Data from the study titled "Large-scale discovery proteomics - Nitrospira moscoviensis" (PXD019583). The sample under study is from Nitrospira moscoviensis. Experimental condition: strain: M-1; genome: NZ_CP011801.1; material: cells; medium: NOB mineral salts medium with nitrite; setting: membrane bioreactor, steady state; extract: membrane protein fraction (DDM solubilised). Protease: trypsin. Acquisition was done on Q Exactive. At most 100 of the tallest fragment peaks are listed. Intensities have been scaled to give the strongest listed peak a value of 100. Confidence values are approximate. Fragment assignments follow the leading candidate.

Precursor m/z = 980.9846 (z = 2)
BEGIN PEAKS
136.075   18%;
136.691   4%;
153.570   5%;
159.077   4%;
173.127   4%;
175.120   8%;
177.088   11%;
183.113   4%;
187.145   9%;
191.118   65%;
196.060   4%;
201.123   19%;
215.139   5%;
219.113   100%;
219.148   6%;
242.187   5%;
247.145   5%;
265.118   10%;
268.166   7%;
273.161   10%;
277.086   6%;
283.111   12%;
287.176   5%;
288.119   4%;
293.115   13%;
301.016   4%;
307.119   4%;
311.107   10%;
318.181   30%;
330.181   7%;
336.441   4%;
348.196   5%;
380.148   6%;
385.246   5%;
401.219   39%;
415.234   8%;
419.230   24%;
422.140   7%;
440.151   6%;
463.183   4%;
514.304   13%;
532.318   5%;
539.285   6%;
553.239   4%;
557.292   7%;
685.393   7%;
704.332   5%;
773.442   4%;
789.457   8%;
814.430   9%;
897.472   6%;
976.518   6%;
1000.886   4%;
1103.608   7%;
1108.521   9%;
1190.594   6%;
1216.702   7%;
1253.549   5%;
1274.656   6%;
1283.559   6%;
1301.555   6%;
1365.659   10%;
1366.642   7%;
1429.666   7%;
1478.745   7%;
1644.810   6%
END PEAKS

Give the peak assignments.
Y immonium	136.075
y2-H2O+	159.077
int(VT-CO)	173.127
y2+	177.088
int(VT-H2O)	183.113
int(TL-CO)	187.145
a2+	191.118
int(VT)	201.123
int(TL)	215.139
b2+	219.113
int(FV-CO)	219.148
int(LK)	242.187
int(FV)	247.145
int(YE-CO)	265.118
int(EM(+15.99))	277.086
int(M(+15.99)Y-CO)	283.111
y3-H2O+	288.119
int(YE)	293.115
int(M(+15.99)Y)	311.107
b3+	318.181
int(FVT-H2O)	330.181
int(FVT)	348.196
int(YES)	380.148
b4-H2O+	401.219
b8-NH3++	415.234
b4+	419.230
int(EM(+15.99)Y-H2O)	422.140
int(EM(+15.99)Y)	440.151
b5-H2O+	514.304
b5+	532.318
b7+	789.457
b10+	1103.608
y10-CH4SO+	1108.521
b11+	1216.702
y11-H2O+	1283.559
y11+	1301.555
y12-CH4SO+	1365.659
y12+	1429.666
y13-CH4SO+	1478.745

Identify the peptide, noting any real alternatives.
{"AFVTLKEGEKLEM(+15.99)YESA": "very strong, 99%"}

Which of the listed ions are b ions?
b2, b3, b4, b5, b7, b10 and b11.